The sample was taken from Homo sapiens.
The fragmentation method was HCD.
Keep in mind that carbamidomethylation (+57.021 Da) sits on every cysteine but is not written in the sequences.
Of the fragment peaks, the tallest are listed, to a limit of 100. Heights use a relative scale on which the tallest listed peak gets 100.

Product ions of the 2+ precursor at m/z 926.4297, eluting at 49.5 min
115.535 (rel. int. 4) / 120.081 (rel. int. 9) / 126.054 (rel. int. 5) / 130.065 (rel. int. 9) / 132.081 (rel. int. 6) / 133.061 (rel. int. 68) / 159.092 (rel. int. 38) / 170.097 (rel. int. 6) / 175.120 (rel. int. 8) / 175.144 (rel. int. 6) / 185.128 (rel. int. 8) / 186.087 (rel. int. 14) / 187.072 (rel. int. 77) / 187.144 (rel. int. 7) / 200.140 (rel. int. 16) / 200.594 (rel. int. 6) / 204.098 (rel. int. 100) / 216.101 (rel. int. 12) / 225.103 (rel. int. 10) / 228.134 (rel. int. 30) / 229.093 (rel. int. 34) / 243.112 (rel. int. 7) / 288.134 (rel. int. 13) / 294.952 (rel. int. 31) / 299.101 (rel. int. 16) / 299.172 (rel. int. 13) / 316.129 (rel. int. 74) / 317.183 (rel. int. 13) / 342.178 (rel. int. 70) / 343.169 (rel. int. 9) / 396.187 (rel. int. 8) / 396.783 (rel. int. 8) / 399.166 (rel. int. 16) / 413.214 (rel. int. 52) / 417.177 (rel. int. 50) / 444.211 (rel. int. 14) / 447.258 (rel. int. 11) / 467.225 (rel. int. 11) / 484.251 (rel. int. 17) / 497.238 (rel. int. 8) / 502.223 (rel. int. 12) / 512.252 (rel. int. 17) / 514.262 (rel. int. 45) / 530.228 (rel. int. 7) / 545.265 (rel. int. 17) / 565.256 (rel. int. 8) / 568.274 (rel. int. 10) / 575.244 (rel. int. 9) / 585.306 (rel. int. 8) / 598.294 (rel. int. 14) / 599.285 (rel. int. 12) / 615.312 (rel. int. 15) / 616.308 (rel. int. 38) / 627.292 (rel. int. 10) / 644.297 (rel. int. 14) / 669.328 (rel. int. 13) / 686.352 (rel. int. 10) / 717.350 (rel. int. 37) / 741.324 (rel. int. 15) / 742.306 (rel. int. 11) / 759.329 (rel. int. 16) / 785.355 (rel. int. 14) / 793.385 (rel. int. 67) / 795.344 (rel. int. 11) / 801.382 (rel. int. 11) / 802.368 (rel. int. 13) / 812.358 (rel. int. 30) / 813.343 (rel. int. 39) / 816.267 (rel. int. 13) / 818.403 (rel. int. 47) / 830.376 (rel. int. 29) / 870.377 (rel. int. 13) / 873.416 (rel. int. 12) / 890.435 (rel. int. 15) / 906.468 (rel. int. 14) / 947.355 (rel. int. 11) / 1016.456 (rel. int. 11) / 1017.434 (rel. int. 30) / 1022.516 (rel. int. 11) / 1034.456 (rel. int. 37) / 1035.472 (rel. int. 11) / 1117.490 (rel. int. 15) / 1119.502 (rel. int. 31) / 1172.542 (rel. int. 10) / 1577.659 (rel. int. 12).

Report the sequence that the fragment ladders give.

The precursor has m/z 926.4297 and charge 2+, which gives a neutral mass of 1850.845 Da.

Series: y; read from: C-terminus; start: water plus a proton (19.018):
y1 133.061: +114.043 = N
y2 204.098: +71.037 = A
y3 317.183: +113.085 = L/I
y5 545.265: +228.082 = possibly M + P, or N + N
y6 616.308: +71.043 = A
y7 717.350: +101.042 = T
y8 818.403: +101.053 = T
Last y ion to MH+: 1033.45 = residues left unassigned

Starting from a proton (1.007), the b series reads from the N-terminus:
b2 316.129: +315.122 = possibly E + W
b3 417.177: +101.048 = T
b5 644.297: +227.120 = possibly A + R, or L/I + N, or Q + V
b6 759.329: +115.032 = D
b7 830.376: +71.047 = A
b9 1034.456: +204.080 = possibly F + G

Sequence with mass gaps: (315.122 Da)T(227.120 Da)DA(204.080 Da)TTA(228.082 Da)LAN. Read L as L or I.

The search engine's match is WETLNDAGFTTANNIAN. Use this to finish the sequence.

315.122 Da is WE, whose residues add up to 315.122.
227.120 Da is LN, whose residues add up to 227.127.
204.080 Da is GF, whose residues add up to 204.090.
228.082 Da is NN, whose residues add up to 228.086.
The whole peptide comes to 1850.844 Da, against 1850.845 measured.

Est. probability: 99%
Peak identities: 204.098: y2; 187.072: y2-NH3; 316.129: b2; 342.178: internal-NNI; 133.061: y1; 413.214: y4-H2O; 417.177: b3; 818.403: y8; 813.343: b7-NH3; 159.092: W immonium; 616.308: y6; 1034.456: b9; 717.350: y7; 229.093: internal-NN; 812.358: b7-H2O; 228.134: internal-LN; 1017.434: b9-NH3; 830.376: b7; 545.265: y5; 512.252: b4-H2O; 399.166: b3-H2O; 200.140: internal-LN-CO; 759.329: b6; 1117.490: b10-H2O; 741.324: b6-H2O; 444.211: internal-TLND; 644.297: b5; 186.087: y2-H2O; 288.134: a2; 802.368: a7; 299.172: y3-H2O; 317.183: y3; 870.377: b8-NH3; 599.285: y6-NH3; 742.306: b6-NH3; 801.382: y8-NH3; 1016.456: b9-H2O; 120.081: F immonium; 185.128: internal-IA